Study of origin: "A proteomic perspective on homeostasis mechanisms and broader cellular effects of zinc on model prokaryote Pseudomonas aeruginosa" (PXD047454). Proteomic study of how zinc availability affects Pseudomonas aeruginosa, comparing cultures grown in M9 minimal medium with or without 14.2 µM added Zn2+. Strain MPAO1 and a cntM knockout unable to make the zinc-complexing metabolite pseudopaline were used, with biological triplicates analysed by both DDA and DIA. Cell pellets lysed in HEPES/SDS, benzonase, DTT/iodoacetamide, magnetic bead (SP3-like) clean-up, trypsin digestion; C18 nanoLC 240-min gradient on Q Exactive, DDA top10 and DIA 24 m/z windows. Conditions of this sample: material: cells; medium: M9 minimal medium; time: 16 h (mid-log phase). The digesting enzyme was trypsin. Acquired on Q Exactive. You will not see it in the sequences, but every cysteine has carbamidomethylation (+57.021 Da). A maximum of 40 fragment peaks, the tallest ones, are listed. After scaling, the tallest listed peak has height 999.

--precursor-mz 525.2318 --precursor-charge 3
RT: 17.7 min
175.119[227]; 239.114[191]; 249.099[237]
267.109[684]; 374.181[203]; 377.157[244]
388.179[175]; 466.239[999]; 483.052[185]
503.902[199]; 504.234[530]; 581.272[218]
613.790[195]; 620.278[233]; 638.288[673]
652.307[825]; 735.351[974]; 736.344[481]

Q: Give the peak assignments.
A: 175.119 y_1; 466.239 y_4; 581.272 y_5; 652.307 y_6; 267.109 b_2; 638.288 b_6; 388.179 b_7^2; 249.099 b_2-H2O; 377.157 b_3-H2O; 620.278 b_6-H2O; 239.114 a_2; 503.902 parent-CH4SO^3

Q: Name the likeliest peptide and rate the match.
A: HEQAATHM[Oxidation]ADGYAR (confidence 99%)

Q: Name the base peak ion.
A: The peak at m/z 466.239 is the ion y_4, which here means the last 4 residues (GYAR), charge 1+.

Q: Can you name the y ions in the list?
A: y1, y4, y5 and y6.